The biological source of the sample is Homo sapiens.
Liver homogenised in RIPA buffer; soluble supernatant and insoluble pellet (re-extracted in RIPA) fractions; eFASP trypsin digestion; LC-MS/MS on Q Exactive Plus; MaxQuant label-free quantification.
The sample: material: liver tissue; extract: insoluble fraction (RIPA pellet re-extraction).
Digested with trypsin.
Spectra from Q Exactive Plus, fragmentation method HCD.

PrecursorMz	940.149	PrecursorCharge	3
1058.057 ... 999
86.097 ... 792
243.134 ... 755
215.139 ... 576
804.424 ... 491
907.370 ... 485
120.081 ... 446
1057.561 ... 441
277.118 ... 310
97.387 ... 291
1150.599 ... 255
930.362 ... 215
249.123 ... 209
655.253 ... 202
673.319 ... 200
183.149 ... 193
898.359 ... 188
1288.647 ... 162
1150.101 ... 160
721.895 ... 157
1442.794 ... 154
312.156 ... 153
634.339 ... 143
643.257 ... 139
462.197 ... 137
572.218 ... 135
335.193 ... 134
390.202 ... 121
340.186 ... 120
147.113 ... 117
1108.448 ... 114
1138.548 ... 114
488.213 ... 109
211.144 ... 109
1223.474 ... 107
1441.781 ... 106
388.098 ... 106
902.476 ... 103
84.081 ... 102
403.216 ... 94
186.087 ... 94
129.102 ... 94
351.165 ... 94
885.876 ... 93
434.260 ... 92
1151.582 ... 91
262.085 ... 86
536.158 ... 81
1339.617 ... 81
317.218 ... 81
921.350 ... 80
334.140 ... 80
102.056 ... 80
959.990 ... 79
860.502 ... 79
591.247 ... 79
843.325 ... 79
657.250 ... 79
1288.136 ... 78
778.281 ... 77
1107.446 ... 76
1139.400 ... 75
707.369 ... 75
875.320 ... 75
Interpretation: IEFEGQPVDFVDPNKQN[Deamidated]LIAEVSTK
Reliability: low
Not ruled out: IEFEGQPVDFVDPN[Deamidated]KQNLIAEVSTK, very low; IEFEGQPVDFVDPNKQ[Deamidated]NLIAEVSTK, very low
Protein's organism: Homo sapiens
Peak labels under the best match:
- 1058.057: y19++
- 86.097: L/I immonium
- 243.134: b2
- 215.139: a2
- 120.081: F immonium
- 277.118: EF internal
- 1150.599: y21++
- 249.123: EF-CO internal
- 673.319: PVDFVD internal
- 1288.647: y23++
- 721.895: y13++
- 1442.794: y13
- 312.156: PVD internal
- 634.339: y6
- 462.197: FEGQ internal
- 335.193: y3
- 390.202: b3
- 147.113: y1
- 902.476: y16++
- 84.081: K-NH3 immonium
- 186.087: GQ internal
- 129.102: y1-H2O
- 434.260: y4
- 334.140: FEG internal
- 102.056: E immonium
- 959.990: y17++
- 860.502: y8